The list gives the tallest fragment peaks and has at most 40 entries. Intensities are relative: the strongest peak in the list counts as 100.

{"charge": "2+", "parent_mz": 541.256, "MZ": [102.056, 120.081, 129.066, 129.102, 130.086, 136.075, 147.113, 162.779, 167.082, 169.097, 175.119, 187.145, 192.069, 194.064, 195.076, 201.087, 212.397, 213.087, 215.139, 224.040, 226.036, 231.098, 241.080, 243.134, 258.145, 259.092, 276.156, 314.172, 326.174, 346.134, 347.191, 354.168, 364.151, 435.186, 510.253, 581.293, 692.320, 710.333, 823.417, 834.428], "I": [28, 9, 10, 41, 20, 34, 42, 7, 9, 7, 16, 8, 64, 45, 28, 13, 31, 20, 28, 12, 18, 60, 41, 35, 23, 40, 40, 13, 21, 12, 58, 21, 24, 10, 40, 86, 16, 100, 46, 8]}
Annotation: 147.11 (y1); 276.16 (y2); 347.19 (y3); 510.25 (y4); 581.29 (y5); 710.33 (y6); 823.42 (y7); 259.09 (b2); 129.10 (y1-H2O); 130.09 (y1-NH3); 258.15 (y2-H2O); 692.32 (y6-H2O); 241.08 (b2-H2O); 354.17 (b3-H2O); 102.06 (a1); 231.10 (a2); 201.09 (internal EA); 215.14 (internal EI-CO); 243.13 (internal EI); 314.17 (internal IEA); 364.15 (internal EAY); 435.19 (internal EAYA); 136.08 (Y immonium)
Peptide: EEIEAYAEK
Chance of being right: 99%
Could also be: none close
Calculated mass: 1080.4975 Da; Bond coverage: 7 of 8; From protein: Tyrosine--tRNA ligase 1 (tyrS1, P22326); Precursor neutral mass: 1080.497 Da; Residues whose order the peaks leave open: none

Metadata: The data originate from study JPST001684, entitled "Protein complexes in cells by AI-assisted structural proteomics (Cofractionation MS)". Species: Bacillus subtilis subsp. subtilis str. 168. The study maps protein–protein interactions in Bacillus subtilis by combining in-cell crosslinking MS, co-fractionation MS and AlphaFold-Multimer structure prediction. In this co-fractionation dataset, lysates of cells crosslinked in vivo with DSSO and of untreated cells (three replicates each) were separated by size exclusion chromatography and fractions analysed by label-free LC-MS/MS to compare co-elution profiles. The sample: strain: 168. The sample was digested using trypsin. Acquisition was done on Q Exactive.